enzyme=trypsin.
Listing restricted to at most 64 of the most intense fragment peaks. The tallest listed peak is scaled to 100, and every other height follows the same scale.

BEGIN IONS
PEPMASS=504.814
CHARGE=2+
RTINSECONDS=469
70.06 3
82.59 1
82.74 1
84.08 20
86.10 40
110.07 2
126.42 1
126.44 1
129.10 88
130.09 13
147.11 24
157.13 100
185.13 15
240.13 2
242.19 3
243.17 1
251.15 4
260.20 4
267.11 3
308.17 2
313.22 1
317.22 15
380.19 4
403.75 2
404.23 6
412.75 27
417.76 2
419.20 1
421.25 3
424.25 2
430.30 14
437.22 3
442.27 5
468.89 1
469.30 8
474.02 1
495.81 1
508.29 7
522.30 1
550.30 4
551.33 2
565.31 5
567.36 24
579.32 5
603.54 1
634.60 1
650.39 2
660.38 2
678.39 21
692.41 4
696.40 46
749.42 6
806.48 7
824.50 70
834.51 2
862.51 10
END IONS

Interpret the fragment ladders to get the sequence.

Neutral mass 1007.613 Da (precursor m/z 504.814, 2+).

The y-ion series, read from the C-terminus, with a start of 19.018 (water plus a proton):
y1 147.11: +128.09 = K
y2 260.20: +113.09 = L/I
y3 317.22: +57.02 = G
y4 430.30: +113.08 = L/I
y5 567.36: +137.06 = H
y6 696.40: +129.04 = E
y7 824.50: +128.10 = K
Difference between MH+ and the last y ion: 184.12 = a gap consistent with A + L/I

b series, read from the N-terminus, starting from a proton (1.007):
b2 185.13: +184.12 = a gap consistent with A + L/I
b3 313.22: +128.09 = K
b4 442.27: +129.05 = E
b5 579.32: +137.05 = H
b6 692.41: +113.09 = L/I
b8 862.51: +170.10 = a gap consistent with A + V, or G + L/I
Mass difference, last b ion to MH+ minus H2O: 128.10 = K

Partial sequence: <gap 184.12>KEHLGLK. Leu and Ile weigh the same, so both are written L.

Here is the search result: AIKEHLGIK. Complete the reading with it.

184.12 Da is AI, whose residues add up to 184.121.
Whole peptide: calculated 1007.613 Da, measured 1007.613.

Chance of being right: 99%
Fragment ions: 147.11 y1 +K | 260.20 y2 +I | 317.22 y3 +G | 430.30 y4 +L | 567.36 y5 +H | 696.40 y6 +E | 824.50 y7 +K | 412.75 y7++ | 469.30 y8++ +I | 185.13 b2 +AI | 313.22 b3 +K | 442.27 b4 +E | 579.32 b5 +H | 692.41 b6 +L | 862.51 b8 +GI | 129.10 y1-H2O | 130.09 y1-NH3 | 242.19 y2-H2O | 243.17 y2-NH3 | 678.39 y6-H2O | 806.48 y7-H2O | 403.75 y7-H2O++ | 404.23 y7-NH3++ | 157.13 a2 | 551.33 a5 | 495.81 p-H2O++ | 251.15 int(HL) | 267.11 int(EH) | 308.17 int(HLG) | 380.19 int(EHL) | 508.29 int(IKEH) | 84.08 imm(K-NH3) | 86.10 imm(L/I) | 110.07 imm(H)